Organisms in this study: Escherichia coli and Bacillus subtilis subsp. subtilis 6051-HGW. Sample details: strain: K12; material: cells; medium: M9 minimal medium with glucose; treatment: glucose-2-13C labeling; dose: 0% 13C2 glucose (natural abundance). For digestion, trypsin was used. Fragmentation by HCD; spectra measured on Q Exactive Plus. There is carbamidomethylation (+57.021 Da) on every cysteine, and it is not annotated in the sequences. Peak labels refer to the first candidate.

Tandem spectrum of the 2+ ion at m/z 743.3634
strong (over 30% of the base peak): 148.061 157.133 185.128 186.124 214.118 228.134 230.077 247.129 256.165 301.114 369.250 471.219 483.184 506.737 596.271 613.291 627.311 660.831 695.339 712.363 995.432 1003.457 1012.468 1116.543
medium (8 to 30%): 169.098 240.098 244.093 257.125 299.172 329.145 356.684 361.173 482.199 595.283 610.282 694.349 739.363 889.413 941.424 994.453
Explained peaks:
  148.061 y(1)
  247.129 y(2)
  361.173 y(3)
  257.125 b(2)
  613.291 b(5)
  712.363 b(6)
  941.424 b(8)
  1012.468 b(9)
  240.098 b(2)-17
  482.199 b(4)-18
  483.184 b(4)-17
  595.283 b(5)-18
  596.271 b(5)-17
  694.349 b(6)-18
  695.339 b(6)-17
  994.453 b(9)-18
  157.133 int AL-28
  185.128 int AL
  186.124 int VN-28
  214.118 int VN
  228.134 int LN
  230.077 int ND
  244.093 int QD
  299.172 int ALN
  301.114 int NDA
  329.145 int VND
Shortlist:
1) QQQDLVNDALNVE: almost certain, 99%
Chemical formula: C61H100N18O25
Calculated monoisotopic mass: 1484.7107 Da
Precursor mass error: +1.0 ppm
Matched intensity: 68%
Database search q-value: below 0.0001
Protein: 2-oxoglutarate dehydrogenase E1 component (sucA, P0AFG5)
Location: 921-933
Species: Escherichia coli
Neutral mass: 1484.712 Da
Order not shown by the fragments: Q3-L5, N7-D8